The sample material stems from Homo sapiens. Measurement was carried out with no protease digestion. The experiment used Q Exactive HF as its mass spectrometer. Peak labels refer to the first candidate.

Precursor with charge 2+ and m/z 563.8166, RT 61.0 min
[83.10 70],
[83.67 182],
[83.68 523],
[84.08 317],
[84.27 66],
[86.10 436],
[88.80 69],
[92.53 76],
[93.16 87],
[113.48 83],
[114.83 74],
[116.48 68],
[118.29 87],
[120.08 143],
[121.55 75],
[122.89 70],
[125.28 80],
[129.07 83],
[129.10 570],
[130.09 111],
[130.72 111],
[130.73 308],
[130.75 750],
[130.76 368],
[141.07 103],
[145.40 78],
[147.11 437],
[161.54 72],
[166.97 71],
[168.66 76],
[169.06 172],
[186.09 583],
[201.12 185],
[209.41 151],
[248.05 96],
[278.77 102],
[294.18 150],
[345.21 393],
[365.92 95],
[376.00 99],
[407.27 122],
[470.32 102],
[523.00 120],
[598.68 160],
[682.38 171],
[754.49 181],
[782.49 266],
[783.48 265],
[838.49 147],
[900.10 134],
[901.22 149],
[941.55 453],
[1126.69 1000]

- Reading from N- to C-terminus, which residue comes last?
  Lysine [K].

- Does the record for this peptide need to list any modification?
  None.

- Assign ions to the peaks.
  147.11 = y1 +K, 294.18 = y2 +F, 407.27 = y3 +I, 783.48 = y6 +FTK, 941.55 = y8 +GT, 186.09 = b2 +GQ, 129.10 = y1-H2O, 130.09 = y1-NH3, 169.06 = b2-NH3, 84.08 = immonium K-NH3, 86.10 = immonium L/I, 120.08 = immonium F

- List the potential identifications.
  GQGTFTKIFK, 99%

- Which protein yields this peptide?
  Tyrosine-protein kinase JAK2 (JAK2, O60674), residues 552 to 561.

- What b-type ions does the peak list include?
  b2.

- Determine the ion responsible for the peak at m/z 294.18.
  At m/z 294.18: y2, corresponding to the last 2 residues (FK), charge 1+.

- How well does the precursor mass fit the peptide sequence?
  The error is +0.4 ppm, given a calculated m/z of 563.8164.